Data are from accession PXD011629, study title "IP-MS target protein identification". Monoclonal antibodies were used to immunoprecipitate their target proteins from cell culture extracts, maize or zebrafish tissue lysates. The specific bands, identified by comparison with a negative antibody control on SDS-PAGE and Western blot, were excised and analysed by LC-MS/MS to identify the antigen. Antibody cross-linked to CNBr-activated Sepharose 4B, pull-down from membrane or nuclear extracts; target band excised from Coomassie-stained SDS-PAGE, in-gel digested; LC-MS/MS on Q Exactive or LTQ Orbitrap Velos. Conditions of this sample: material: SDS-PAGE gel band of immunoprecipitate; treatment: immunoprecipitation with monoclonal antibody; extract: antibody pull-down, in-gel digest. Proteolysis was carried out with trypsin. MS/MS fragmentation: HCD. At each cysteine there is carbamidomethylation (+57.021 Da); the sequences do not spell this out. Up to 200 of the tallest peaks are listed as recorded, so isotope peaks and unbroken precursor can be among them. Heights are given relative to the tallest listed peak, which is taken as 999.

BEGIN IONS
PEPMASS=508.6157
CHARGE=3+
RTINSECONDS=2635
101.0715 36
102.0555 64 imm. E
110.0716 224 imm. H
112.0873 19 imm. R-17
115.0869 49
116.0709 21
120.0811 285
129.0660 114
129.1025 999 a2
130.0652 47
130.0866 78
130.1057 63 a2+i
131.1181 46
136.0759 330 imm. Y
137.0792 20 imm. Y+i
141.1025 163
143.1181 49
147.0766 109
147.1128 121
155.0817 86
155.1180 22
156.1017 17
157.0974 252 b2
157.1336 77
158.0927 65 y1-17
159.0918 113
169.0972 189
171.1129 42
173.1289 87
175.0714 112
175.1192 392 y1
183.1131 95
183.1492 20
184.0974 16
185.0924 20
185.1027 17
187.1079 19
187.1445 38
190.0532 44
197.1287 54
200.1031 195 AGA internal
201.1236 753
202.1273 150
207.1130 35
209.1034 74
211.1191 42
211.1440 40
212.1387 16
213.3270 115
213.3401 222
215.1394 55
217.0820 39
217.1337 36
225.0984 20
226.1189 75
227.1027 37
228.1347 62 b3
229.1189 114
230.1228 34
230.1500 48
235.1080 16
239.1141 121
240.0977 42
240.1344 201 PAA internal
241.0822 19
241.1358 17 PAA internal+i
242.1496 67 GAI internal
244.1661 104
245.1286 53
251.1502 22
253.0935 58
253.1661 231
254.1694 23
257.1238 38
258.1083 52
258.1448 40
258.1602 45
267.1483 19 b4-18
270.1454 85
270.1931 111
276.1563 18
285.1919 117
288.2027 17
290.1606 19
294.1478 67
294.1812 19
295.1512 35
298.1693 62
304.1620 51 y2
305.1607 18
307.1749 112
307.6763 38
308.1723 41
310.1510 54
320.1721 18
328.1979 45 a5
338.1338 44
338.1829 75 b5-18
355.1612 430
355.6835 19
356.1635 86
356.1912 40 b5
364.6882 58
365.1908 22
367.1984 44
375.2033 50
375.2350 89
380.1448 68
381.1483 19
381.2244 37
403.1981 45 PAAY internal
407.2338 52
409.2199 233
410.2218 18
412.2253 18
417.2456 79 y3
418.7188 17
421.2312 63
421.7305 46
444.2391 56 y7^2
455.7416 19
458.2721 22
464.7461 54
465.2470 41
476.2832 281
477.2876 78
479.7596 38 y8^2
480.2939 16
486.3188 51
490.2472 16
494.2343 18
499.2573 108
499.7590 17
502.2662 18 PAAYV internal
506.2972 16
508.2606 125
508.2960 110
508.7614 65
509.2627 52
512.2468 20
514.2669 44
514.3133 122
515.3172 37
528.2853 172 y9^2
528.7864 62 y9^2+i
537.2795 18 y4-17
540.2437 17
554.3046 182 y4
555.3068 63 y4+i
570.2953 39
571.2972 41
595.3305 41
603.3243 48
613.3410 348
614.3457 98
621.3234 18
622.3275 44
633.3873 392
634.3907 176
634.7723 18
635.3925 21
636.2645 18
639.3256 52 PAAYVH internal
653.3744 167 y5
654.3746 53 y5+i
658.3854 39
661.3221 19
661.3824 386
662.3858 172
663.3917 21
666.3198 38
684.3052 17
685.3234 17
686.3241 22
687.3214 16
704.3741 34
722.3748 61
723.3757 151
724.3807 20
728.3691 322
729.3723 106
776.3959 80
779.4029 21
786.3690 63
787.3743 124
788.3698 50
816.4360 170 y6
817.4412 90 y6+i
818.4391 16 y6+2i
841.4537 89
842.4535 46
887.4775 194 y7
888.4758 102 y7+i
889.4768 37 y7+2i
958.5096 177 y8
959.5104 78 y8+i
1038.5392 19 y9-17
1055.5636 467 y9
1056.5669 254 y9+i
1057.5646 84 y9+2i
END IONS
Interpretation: GVAGAIPAAYVHIER (confidence 0.99)
Modifications: none
Monoisotopic mass: 1522.8256 Da
Precursor error: -0.2 ppm
Explained intensity: 33%
Bonds covered: 12 of 14
Protein match: CDP-diacylglycerol--glycerol-3-phosphate 3-phosphatidyltransferase, mitochondrial (PGS1, Q32NB8)
Residues: 423-437
Protein's organism: Homo sapiens
Neutral mass: 1522.825 Da
Residues whose order the peaks leave open: G1-V2, G4-A5